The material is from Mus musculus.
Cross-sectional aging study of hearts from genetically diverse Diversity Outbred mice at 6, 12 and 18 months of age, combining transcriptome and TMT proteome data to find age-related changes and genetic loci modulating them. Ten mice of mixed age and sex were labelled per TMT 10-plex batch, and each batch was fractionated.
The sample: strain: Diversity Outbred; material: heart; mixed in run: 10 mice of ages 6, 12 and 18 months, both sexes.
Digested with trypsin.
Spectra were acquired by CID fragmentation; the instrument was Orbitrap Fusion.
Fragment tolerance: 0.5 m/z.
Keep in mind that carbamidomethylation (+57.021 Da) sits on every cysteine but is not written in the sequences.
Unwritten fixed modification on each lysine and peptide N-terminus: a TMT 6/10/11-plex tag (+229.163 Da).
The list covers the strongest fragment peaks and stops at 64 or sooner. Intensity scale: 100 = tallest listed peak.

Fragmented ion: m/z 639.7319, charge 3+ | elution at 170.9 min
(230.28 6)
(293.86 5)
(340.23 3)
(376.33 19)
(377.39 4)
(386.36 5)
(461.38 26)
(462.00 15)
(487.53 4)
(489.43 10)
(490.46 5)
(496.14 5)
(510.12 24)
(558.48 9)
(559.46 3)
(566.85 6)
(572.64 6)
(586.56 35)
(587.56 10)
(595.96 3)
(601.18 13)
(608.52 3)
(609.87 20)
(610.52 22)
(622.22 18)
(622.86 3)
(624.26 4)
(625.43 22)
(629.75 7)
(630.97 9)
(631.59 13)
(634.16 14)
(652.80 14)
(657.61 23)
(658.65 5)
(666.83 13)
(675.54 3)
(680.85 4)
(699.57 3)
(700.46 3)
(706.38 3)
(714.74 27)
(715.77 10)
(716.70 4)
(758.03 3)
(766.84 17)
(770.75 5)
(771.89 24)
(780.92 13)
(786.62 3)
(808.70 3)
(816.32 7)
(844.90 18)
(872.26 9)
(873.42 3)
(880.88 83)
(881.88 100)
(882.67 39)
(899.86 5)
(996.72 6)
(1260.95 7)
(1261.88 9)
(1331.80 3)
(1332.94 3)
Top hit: GVTAVPLEISLPLK, carrying a sodium ion in place of a proton (+21.982 Da) at an undetermined site (probable, 90%)
Source protein: Nascent polypeptide-associated complex subunit alpha, muscle-specific form (Naca, P70670)
Residues: 1046-1059
Precursor neutral mass: 1916.174 Da
Fragment annotation: 376.33 y1; 489.43 y2; 586.56 y3; 293.86 y3^2; 699.57 y4; 786.62 y5; 899.86 y6; 1260.95 y9; 630.97 y9^2; 680.85 y10^2; 766.84 y12^2; 816.32 y13^2; 386.36 b2; 487.53 b3; 558.48 b4; 657.61 b5; 510.12 b8^2; 609.87 b10^2; 1331.80 b11; 666.83 b11^2; 771.89 b13^2; 622.22 y9-18^2; 601.18 b10-18^2; 634.16 parent-18^3; 377.39 y1 M+1; 559.46 b4 M+1; 587.56 y3 M+1; 658.65 b5 M+1